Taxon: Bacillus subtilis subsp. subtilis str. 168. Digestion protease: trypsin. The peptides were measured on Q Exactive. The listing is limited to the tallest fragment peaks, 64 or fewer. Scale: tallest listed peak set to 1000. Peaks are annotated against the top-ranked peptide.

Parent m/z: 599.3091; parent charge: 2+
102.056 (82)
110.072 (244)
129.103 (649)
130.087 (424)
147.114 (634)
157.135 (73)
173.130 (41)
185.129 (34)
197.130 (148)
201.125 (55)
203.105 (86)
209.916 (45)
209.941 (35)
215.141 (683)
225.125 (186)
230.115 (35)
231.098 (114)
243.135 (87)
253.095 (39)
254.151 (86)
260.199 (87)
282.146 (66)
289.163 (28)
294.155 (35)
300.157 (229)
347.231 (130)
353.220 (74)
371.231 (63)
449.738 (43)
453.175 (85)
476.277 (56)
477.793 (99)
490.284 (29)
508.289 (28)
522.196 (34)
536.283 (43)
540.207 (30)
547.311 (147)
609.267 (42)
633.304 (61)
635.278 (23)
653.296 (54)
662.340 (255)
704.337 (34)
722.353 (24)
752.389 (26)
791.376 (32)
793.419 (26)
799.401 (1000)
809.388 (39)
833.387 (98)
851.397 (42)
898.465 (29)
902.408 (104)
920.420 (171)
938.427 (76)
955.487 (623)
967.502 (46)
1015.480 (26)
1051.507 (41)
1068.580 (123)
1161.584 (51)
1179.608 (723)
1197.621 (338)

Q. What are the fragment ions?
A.
m/z 147.114: y1
m/z 260.199: y2
m/z 347.231: y3
m/z 476.277: y4
m/z 547.311: y5
m/z 662.340: y6
m/z 799.401: y7
m/z 898.465: y8
m/z 449.738: y8++
m/z 955.487: y9
m/z 1068.580: y10
m/z 243.135: b2
m/z 300.157: b3
m/z 536.283: b5
m/z 722.353: b7
m/z 851.397: b8
m/z 938.427: b9
m/z 1051.507: b10
m/z 129.103: y1-H2O
m/z 130.087: y1-NH3
m/z 225.125: b2-H2O
m/z 282.146: b3-H2O
m/z 633.304: b6-H2O
m/z 704.337: b7-H2O
m/z 833.387: b8-H2O
m/z 920.420: b9-H2O
m/z 102.056: a1
m/z 215.141: a2
m/z 508.289: a5
m/z 1197.621: precursor
m/z 173.130: internal SL-CO
m/z 201.125: internal SL
m/z 253.095: internal HD
m/z 453.175: internal HDAE
m/z 110.072: H immonium

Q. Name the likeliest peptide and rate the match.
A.
* ELGVHDAESLK [0.99]

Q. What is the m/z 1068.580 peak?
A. The annotation at m/z 1068.580 is y10, which stands for the last 10 residues (LGVHDAESLK), charge 1+.

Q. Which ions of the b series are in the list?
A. b2, b3, b5, b7, b8, b9 and b10.

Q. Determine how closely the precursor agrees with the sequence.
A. The calculated m/z equals 599.3091; accordingly, the error equals -0.1 ppm.